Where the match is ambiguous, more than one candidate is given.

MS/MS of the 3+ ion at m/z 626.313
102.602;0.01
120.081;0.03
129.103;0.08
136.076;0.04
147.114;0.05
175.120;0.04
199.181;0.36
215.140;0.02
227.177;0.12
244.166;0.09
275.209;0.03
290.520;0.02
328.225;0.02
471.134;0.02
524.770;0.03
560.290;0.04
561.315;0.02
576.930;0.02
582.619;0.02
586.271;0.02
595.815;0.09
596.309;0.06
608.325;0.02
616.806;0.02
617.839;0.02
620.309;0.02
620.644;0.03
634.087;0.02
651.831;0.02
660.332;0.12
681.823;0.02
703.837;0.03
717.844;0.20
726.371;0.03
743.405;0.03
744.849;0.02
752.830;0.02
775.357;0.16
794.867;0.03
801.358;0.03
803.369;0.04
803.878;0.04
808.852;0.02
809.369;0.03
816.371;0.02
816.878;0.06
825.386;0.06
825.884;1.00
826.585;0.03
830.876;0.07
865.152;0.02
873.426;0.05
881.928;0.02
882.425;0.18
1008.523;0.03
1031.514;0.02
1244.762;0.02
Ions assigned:
- 175.120: y1
- 743.405: y5
- 524.770: y8^2
- 560.290: y9^2
- 595.815: y10^2
- 660.332: y11^2
- 717.844: y12^2
- 775.357: y13^2
- 825.884: y14^2
- 882.425: y15^2
- 227.177: b2
- 328.225: b3
- 726.371: y5-NH3
- 1031.514: y8-NH3
- 816.878: y14-H2O^2
- 873.426: y15-H2O^2
- 199.181: a2
- 620.309: prec-H2O^3
- 620.644: prec-NH3^3
- 215.140: LT internal
- 136.076: imm. Y
Likeliest peptide: LLTDDEAAYAAPWRER, very strong, 99%
Chemical formula: C83H125N23O27
Share of listed intensity explained: 71%
Neutral mass: 1875.917 Da

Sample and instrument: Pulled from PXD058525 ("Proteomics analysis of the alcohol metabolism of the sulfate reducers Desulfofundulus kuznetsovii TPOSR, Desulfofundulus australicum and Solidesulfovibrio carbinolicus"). Proteolysis: trypsin. Mass spectrometer Orbitrap Exploris 480, fragmentation HCD.